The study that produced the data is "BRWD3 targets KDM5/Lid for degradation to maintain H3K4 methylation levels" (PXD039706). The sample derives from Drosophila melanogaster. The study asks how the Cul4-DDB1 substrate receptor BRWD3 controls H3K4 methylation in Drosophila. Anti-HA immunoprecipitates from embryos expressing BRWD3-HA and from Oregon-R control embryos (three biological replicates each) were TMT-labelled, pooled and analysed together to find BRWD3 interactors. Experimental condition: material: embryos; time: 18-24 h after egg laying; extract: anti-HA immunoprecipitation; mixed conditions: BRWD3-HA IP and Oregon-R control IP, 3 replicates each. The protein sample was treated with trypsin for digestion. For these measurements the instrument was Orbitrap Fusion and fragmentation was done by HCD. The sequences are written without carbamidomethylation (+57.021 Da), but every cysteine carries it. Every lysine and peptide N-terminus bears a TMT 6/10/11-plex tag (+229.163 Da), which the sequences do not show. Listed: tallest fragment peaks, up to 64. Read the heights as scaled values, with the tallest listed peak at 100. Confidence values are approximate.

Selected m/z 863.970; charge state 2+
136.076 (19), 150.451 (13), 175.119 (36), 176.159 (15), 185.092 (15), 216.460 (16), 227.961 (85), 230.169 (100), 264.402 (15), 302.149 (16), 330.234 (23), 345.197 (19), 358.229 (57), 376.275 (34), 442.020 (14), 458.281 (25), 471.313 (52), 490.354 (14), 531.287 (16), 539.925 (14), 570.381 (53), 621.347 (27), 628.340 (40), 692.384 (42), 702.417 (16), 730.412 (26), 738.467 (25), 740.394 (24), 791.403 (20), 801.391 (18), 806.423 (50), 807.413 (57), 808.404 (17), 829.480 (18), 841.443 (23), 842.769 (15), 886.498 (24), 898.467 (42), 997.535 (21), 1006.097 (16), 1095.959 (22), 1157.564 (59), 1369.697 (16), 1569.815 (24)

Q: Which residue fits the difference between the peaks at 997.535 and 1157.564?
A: The residue matching the gap of 160.029 is cysteine (C) with carbamidomethylation, residue mass 160.031.

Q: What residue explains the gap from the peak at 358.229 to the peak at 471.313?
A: Peak-to-peak difference 113.084; matches leucine or isoleucine (L/I), residue mass 113.084.

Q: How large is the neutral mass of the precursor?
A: 1725.925 Da [(m/z − 1.00728) × 2].

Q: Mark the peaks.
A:
376.275 y1 +K
740.394 y4 +CFG
841.443 y5 +T
898.467 y6 +G
997.535 y7 +V
1157.564 y8 +C
358.229 b1 +Q
471.313 b2 +L
570.381 b3 +V
730.412 b4 +C
829.480 b5 +V
886.498 b6 +G
330.234 a1
702.417 a4
230.169 cleaved tag

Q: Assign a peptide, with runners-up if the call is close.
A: QLVCVGTCFGK 99%

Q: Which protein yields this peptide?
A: 60S ribosome subunit biogenesis protein NIP7 homolog (anon-WO0118547.410, Q9VC28), residues 62 to 72.

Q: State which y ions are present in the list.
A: y1, y4, y5, y6, y7 and y8.

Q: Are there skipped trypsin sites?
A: No, none.